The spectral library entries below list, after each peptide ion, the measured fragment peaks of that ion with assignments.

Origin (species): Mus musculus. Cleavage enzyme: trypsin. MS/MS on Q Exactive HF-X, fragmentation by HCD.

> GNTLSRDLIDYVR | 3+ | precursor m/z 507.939
110.072 9
120.081 100
120.091 6
127.050 19
129.102 50
130.086 25
136.076 32 immonium Y
143.118 16
147.113 42
155.045 11 b2-NH3
155.082 5
157.134 45
159.077 7
159.090 6
171.112 23
172.071 27 b2
173.129 6
175.119 34 y1
177.103 17
185.128 37
185.166 6
187.072 5
187.145 8
199.181 5
201.124 13
204.135 12
205.098 6
214.087 9
215.139 7
216.587 22
227.114 6
229.120 8
233.165 5
240.136 5
244.165 14
246.181 15
255.110 8 b3-H2O
257.160 7 y2-NH3
261.157 7
271.177 6
273.120 9 b3
274.188 9 y2
288.205 5
295.112 5
301.060 7
302.801 5
303.206 9
306.146 7
318.183 11
323.173 6
341.182 9
391.218 13
393.250 16
406.230 5
406.718 7
420.227 5 y3-NH3
423.214 34
437.251 45 y3
464.285 7
483.259 5
499.271 5
499.778 5
503.320 6
525.291 7 y8++
551.320 44
552.276 79 y4
568.806 64 y9++
604.370 15
611.332 6 b6-H2O
623.312 5
625.346 42 y10++
634.353 22
635.346 5
638.337 21
665.360 20 y5
666.867 7 y11-H2O++
675.872 60 y11++
680.861 7
698.352 54
700.368 13
701.389 6
713.886 6
719.391 34
727.336 5 b7-NH3
744.371 10 b7
773.383 12
778.454 5 y6
781.423 13
813.437 5
822.413 5
832.479 53
838.443 45
839.435 14 b8-H2O
840.423 8 b8-NH3
845.422 23
857.454 10 b8
886.463 10
902.445 80
903.491 26
914.503 7
Reliability: 0.99

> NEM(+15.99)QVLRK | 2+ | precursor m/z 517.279
72.081 14 immonium V
84.045 6 immonium E-H2O
84.082 48 immonium K-NH3
86.097 27 immonium L/I
87.056 19 a1
88.040 29
101.072 10 immonium Q
101.108 7 immonium K
102.056 12 immonium E
110.072 12
129.093 8
129.103 100 y1-H2O
130.087 23 y1-NH3
143.082 44
147.113 46 y1
159.077 6
166.087 6
171.077 8
175.120 13
181.062 10
185.057 7
186.124 8
191.085 46
198.088 11
199.072 17
200.184 6
203.121 6
216.099 64 a2
216.707 38
218.151 7
219.081 50
219.152 6
226.082 30 b2-H2O
230.150 7
244.093 54 b2
254.150 7
258.145 17
260.198 13
276.103 10
289.188 10
290.189 13
291.166 6
299.217 7
303.214 34 y2
310.103 7
315.166 6
327.130 11 b3-CH4SO
343.236 7
354.215 12
358.700 6
363.735 14 y6-CH4SO++
371.228 6
373.210 31
374.104 7 b3-NH3
387.134 8
391.129 15 b3
395.736 34 y6++
408.154 9
408.233 15
411.454 6
411.514 6
412.217 5
416.299 51 y3
417.292 6
419.253 18
428.256 10 y7-CH4SO++
433.249 34
442.258 6
442.746 11
451.251 31 y7-H2O++
456.243 11
456.733 6
460.258 27 y7++
465.250 60
467.265 13
468.252 20
473.754 7
476.765 43
478.258 6
478.650 7
485.280 98 precursor-CH4SO++
499.758 9
500.259 17
501.301 8
508.280 6
508.764 24 precursor-NH3++
515.371 36 y4
519.193 6 b4
602.353 9
615.325 6
626.391 10
643.425 41 y5
716.394 17
726.467 41 y6-CH4SO
790.462 24 y6
792.411 9
815.451 13
816.469 6
865.479 10
929.480 7
Reliability: 0.99